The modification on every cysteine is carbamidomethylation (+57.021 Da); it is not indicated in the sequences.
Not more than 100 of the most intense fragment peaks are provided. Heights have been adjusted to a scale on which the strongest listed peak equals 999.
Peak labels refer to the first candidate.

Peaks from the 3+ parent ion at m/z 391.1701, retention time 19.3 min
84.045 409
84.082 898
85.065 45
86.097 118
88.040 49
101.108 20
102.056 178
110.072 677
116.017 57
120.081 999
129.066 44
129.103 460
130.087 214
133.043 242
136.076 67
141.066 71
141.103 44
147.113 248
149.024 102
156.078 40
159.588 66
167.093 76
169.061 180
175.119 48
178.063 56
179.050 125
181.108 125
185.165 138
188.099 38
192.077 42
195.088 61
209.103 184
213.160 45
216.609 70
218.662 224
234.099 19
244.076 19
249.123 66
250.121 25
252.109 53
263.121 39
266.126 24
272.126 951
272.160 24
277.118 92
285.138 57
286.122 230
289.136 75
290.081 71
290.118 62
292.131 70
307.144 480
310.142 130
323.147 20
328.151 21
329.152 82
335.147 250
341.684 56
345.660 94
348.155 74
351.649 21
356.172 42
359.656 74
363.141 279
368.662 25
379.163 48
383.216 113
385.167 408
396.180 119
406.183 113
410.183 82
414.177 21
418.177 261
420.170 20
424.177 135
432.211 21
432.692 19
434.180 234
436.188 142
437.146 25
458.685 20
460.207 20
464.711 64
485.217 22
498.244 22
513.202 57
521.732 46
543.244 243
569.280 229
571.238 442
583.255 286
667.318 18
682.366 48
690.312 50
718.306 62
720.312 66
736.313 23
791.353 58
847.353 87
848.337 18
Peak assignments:
84.045  immonium E-H2O
84.082  immonium K-NH3
101.108  immonium K
102.056  a1
110.072  immonium H
120.081  immonium F
129.103  y1-H2O
130.087  y1-NH3
133.043  immonium C(cam)
147.113  y1
167.093  int GH-CO
169.061  b2-H2O
181.108  int HA-CO
195.088  int GH
209.103  int HA
249.123  int FE-CO
252.109  int GGH
266.126  int GHA
277.118  int FE
286.122  b6-H2O 2+
289.136  y2-H2O
290.081  int EC
290.118  y2-NH3
292.131  y4 2+
307.144  y2
310.142  y7 3+
323.147  int GGHA
329.152  y8 3+
348.155  y9 3+
356.172  int AHF
359.656  b7-H2O 2+
363.141  b4-H2O
368.662  b7 2+
385.167  precursor-H2O 3+
396.180  y6 2+
414.177  int HFE
418.177  y3-H2O
424.177  b8-H2O 2+
434.180  b5-H2O
436.188  y3
464.711  y7 2+
485.217  int AHFE
513.202  b9 2+
521.732  y9 2+
571.238  b6-H2O
583.255  y4
718.306  b7-H2O
720.312  y5
736.313  b7
791.353  y6
847.353  b8-H2O
Suggested sequence: EGGHAHFECK
How sure: secure
PTMs: only the fixed ones
Formula: C49H70N16O16S
Calculated mass: 1170.4876 Da
Mass error: +0.7 ppm
Share of listed intensity explained: 69%
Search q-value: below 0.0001
Protein match: Titin (sls, Q9I7U4)
Residues: 1438-1447
Species: Drosophila melanogaster
Neutral mass: 1170.488 Da
Order not shown by the fragments: none

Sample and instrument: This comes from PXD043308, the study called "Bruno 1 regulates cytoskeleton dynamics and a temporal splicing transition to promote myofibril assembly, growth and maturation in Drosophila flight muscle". The sample comes from Drosophila melanogaster. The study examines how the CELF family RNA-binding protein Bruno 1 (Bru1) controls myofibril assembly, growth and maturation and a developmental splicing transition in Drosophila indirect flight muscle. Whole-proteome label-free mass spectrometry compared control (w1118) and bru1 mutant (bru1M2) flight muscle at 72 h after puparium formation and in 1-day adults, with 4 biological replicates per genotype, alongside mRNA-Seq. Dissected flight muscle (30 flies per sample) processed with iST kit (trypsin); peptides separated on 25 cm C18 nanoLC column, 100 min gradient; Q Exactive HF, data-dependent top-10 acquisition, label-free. Protease: trypsin. These are HCD spectra acquired on Q Exactive HF.